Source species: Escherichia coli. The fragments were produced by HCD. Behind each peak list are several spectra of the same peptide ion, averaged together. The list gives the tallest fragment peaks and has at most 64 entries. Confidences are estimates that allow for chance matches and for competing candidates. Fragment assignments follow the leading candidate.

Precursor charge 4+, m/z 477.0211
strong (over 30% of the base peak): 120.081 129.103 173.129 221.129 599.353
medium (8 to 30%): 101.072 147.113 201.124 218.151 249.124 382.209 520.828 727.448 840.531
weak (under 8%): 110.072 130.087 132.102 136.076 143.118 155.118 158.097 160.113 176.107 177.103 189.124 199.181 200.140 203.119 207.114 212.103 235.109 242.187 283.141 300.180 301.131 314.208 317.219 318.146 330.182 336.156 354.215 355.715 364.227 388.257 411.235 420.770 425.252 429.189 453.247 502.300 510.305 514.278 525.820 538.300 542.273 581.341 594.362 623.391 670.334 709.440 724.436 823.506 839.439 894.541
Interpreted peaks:
y(1): 147.113
y(2): 218.151
y(3): 317.219
y(4): 388.257
y(5): 502.300
y(6): 599.353
y(6) 2+: 300.180
y(7): 727.448
y(7) 2+: 364.227
y(8): 840.531
y(8) 2+: 420.770
y(10) 2+: 520.828
y(11) 2+: 594.362
y(1)-H2O: 129.103
y(1)-NH3: 130.087
y(2)-H2O: 200.140
y(2)-NH3: 201.124
y(7)-NH3 2+: 355.715
y(8)-NH3: 823.506
internal PNA: 283.141
internal SII: 314.208
internal TFS-H2O: 318.146
internal TFS: 336.156
internal PNAV: 382.209
internal KPNA: 411.235
internal PNAVA: 453.247
F immonium: 120.081
Candidates:
1) M[+15.9949]AIERTFSIIKPNAVAK	0.99
Molecular formula: C85H145N23O24S
Theoretical neutral mass: 1904.0554 Da
Matched intensity: 52%
Organism: Escherichia coli
Order taken from the database: M1-T6, S8-I9